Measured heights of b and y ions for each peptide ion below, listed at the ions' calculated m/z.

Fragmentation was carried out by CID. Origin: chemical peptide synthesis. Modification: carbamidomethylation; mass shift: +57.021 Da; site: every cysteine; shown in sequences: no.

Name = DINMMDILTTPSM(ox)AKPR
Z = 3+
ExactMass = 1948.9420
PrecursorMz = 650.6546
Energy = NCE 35
idx	Peak m/z	Relative intensity	annotation
1	229.118	40	b2
2	343.161	40	b3
3	401.716	10	y7++
4	452.239	30	y8++
5	474.202	30	b4
6	502.763	60	y9++
7	559.305	60	y10++
8	605.242	20	b5
9	615.847	50	y11++
10	673.361	110	y12++
11	738.881	300	y13++
12	804.401	170	y14++
13	861.423	1000	y15++
END

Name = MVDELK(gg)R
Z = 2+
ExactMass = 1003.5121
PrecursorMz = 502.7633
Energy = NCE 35
idx	Peak m/z	Relative intensity	annotation
1	175.119	50	y1
2	231.116	210	b2
3	346.143	80	b3
4	387.709	80	y5++
5	417.257	160	y2
6	437.243	130	y6++
7	475.186	70	b4
8	530.341	140	y3
9	588.270	40	b5
10	659.383	130	y4
11	774.410	1000	y5
12	830.408	70	b6
13	873.479	80	y6
END

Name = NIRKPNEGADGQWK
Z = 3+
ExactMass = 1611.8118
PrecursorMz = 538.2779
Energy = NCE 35
idx	Peak m/z	Relative intensity	annotation
1	228.134	80	b2
2	256.669	10	b4++
3	305.195	20	b5++
4	317.153	20	y5++
5	333.192	340	y2
6	352.672	20	y6++
7	362.217	90	b6++
8	381.182	50	y7++
9	384.235	190	b3
10	426.738	150	b7++
11	445.704	40	y8++
12	455.249	150	b8++
13	461.251	30	y3
14	490.767	170	b9++
15	502.725	60	y9++
16	512.330	430	b4
17	518.272	1000	y4
18	548.281	570	b10++
19	551.252	170	y10++
20	576.791	110	b11++
21	609.383	80	b5
22	615.299	220	y11++
23	633.299	670	y5
24	640.821	920	b12++
25	693.350	670	y12++
26	704.336	300	y6
27	723.426	80	b6
28	733.860	520	b13++
29	749.892	80	y13++
30	761.358	740	y7
31	852.469	70	b7
32	890.400	150	y8
33	909.490	20	b8
34	980.527	20	b9
35	1004.443	40	y9
36	1095.554	20	b10
37	1101.496	20	y10
38	1280.634	10	b12
END

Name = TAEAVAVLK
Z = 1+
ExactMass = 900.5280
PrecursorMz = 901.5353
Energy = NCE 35
idx	Peak m/z	Relative intensity	annotation
1	260.197	22	y2
2	302.135	33	b3
3	359.265	176	y3
4	373.172	143	b4
5	430.302	341	y4
6	472.240	231	b5
7	529.371	132	y5
8	543.277	1000	b6
9	600.408	286	y6
10	642.346	780	b7
11	729.451	99	y7
12	755.430	297	b8
END

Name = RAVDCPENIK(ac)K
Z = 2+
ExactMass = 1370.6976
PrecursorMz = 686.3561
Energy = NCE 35
idx	Peak m/z	Relative intensity	annotation
1	317.218	280	y2
2	327.214	40	b3
3	414.687	10	b7++
4	430.302	70	y3
5	442.241	1000	b4
6	471.709	30	b8++
7	528.251	50	b9++
8	544.345	150	y4
9	602.271	190	b5
10	613.303	100	b10++
11	673.388	20	y5
12	770.441	130	y6
13	828.367	220	b7
14	930.471	880	y7
15	942.410	190	b8
16	1045.498	30	y8
17	1055.494	530	b9
18	1144.567	10	y9
19	1215.604	20	y10
20	1225.599	350	b10
END

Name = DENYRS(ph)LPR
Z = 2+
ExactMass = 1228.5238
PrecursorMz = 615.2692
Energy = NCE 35
idx	Peak m/z	Relative intensity	annotation
1	175.119	20	y1
2	245.077	20	b2
3	272.172	290	y2
4	354.681	40	y5++
5	359.120	20	b3
6	385.256	180	y3
7	423.145	10	b6++
8	436.213	50	y6++
9	493.234	160	y7++
10	522.183	70	b4
11	528.213	10	b8++
12	552.254	40	y4
13	557.756	1000	y8++
14	678.284	90	b5
15	708.355	10	y5
16	845.283	40	b6
17	871.419	20	y6
18	958.367	30	b7
19	985.461	20	y7
20	1055.419	20	b8
END

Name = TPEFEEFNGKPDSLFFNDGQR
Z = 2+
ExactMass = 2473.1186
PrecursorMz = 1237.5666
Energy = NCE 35
idx	Peak m/z	Relative intensity	annotation
1	360.199	90	y3
2	475.219	20	b4
3	589.269	30	y5
4	604.261	30	b5
5	733.304	50	b6
6	736.337	80	y6
7	871.418	20	y15++
8	880.372	50	b7
9	883.406	120	y7
10	935.940	20	y16++
11	994.415	50	b8
12	996.490	40	y8
13	1000.457	20	b17++
14	1051.437	30	b9
15	1073.995	200	y18++
16	1083.522	460	y9
17	1138.516	140	y19++
18	1179.532	180	b10
19	1187.043	40	y20++
20	1198.549	40	y10
21	1295.601	1000	y11
22	1391.611	200	b12
23	1423.696	60	y12
24	1478.643	10	b13
25	1480.718	150	y13
26	1591.728	30	b14
27	1594.761	100	y14
28	1738.796	30	b15
29	1741.829	70	y15
30	1870.872	30	y16
31	1885.864	10	b16
END

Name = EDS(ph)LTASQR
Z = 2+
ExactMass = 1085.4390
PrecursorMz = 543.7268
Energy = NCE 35
idx	Peak m/z	Relative intensity	annotation
1	175.119	70	y1
2	245.077	30	b2
3	303.178	250	y2
4	338.193	20	y6++
5	390.210	1000	y3
6	412.075	60	b3
7	421.692	20	y7++
8	461.247	950	y4
9	479.206	50	y8++
10	562.294	920	y5
11	626.207	30	b5
12	675.378	80	y6
13	697.244	30	b6
14	784.276	20	b7
15	842.377	60	y7
16	912.335	10	b8
END

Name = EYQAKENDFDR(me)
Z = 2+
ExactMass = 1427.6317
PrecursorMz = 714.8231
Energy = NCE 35
idx	Peak m/z	Relative intensity	annotation
1	293.113	20	b2
2	304.162	20	y2
3	375.177	10	b6++
4	421.172	100	b3
5	451.230	570	y3
6	469.222	110	y7++
7	492.209	100	b4
8	504.741	140	y8++
9	566.257	140	y4
10	568.770	180	y9++
11	620.304	20	b5
12	650.302	560	y10++
13	680.300	410	y5
14	749.346	110	b6
15	809.342	1000	y6
16	863.389	50	b7
17	937.437	580	y7
18	978.416	370	b8
19	1008.474	730	y8
20	1125.485	10	b9
21	1136.533	60	y9
22	1240.512	240	b10
END